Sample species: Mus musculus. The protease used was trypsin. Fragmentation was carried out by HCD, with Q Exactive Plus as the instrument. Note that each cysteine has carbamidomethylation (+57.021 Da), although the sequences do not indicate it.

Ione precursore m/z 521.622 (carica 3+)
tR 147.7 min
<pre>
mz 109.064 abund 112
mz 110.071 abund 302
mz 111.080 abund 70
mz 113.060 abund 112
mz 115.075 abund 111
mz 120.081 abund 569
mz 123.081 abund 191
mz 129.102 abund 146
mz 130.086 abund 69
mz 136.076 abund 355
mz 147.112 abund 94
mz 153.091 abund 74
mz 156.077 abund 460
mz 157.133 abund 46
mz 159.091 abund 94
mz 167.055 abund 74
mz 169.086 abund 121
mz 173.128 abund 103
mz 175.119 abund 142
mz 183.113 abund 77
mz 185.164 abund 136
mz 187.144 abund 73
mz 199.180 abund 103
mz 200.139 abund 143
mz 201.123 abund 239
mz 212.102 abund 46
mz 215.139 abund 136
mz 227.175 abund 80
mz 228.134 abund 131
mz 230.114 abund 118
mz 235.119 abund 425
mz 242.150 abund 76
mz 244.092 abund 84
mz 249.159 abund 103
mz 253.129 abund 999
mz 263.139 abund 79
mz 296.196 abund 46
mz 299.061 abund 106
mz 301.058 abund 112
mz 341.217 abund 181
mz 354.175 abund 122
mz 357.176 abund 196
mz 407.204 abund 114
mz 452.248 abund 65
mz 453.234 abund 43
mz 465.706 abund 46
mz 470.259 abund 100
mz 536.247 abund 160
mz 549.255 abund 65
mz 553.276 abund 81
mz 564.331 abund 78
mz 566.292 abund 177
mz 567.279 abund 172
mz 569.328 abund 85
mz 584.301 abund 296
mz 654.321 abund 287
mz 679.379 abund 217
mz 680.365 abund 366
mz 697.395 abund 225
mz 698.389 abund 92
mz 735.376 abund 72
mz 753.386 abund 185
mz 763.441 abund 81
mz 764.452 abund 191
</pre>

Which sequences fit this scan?
QDLINLLVTQATPH
Assignment confidence: very strong

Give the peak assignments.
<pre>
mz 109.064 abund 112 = unknown
mz 110.071 abund 302 = H immonium
mz 111.080 abund 70 = unknown
mz 113.060 abund 112 = unknown
mz 115.075 abund 111 = unknown
mz 120.081 abund 569 = unknown
mz 123.081 abund 191 = unknown
mz 129.102 abund 146 = unknown
mz 130.086 abund 69 = unknown
mz 136.076 abund 355 = unknown
mz 147.112 abund 94 = unknown
mz 153.091 abund 74 = unknown
mz 156.077 abund 460 = y1
mz 157.133 abund 46 = unknown
mz 159.091 abund 94 = unknown
mz 167.055 abund 74 = unknown
mz 169.086 abund 121 = unknown
mz 173.128 abund 103 = int. VT-CO
mz 175.119 abund 142 = unknown
mz 183.113 abund 77 = int. VT-H2O
mz 185.164 abund 136 = unknown
mz 187.144 abund 73 = unknown
mz 199.180 abund 103 = int. LI-CO
mz 200.139 abund 143 = int. IN-CO
mz 201.123 abund 239 = int. VT
mz 212.102 abund 46 = int. TQ-H2O
mz 215.139 abund 136 = unknown
mz 227.175 abund 80 = int. LI
mz 228.134 abund 131 = int. IN
mz 230.114 abund 118 = int. TQ
mz 235.119 abund 425 = y2-H2O
mz 242.150 abund 76 = unknown
mz 244.092 abund 84 = b2
mz 249.159 abund 103 = unknown
mz 253.129 abund 999 = y2
mz 263.139 abund 79 = unknown
mz 296.196 abund 46 = unknown
mz 299.061 abund 106 = unknown
mz 301.058 abund 112 = unknown
mz 341.217 abund 181 = int. LIN
mz 354.175 abund 122 = y3
mz 357.176 abund 196 = b3
mz 407.204 abund 114 = y4-H2O
mz 452.248 abund 65 = b4-H2O
mz 453.234 abund 43 = b4-NH3
mz 465.706 abund 46 = unknown
mz 470.259 abund 100 = b4
mz 536.247 abund 160 = y5-NH3
mz 549.255 abund 65 = unknown
mz 553.276 abund 81 = y5
mz 564.331 abund 78 = unknown
mz 566.292 abund 177 = b5-H2O
mz 567.279 abund 172 = b5-NH3
mz 569.328 abund 85 = unknown
mz 584.301 abund 296 = b5
mz 654.321 abund 287 = y6
mz 679.379 abund 217 = b6-H2O
mz 680.365 abund 366 = b6-NH3
mz 697.395 abund 225 = b6
mz 698.389 abund 92 = unknown
mz 735.376 abund 72 = y7-H2O
mz 753.386 abund 185 = y7
mz 763.441 abund 81 = unknown
mz 764.452 abund 191 = unknown
</pre>

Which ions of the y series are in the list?
y1, y2, y3, y5, y6 and y7.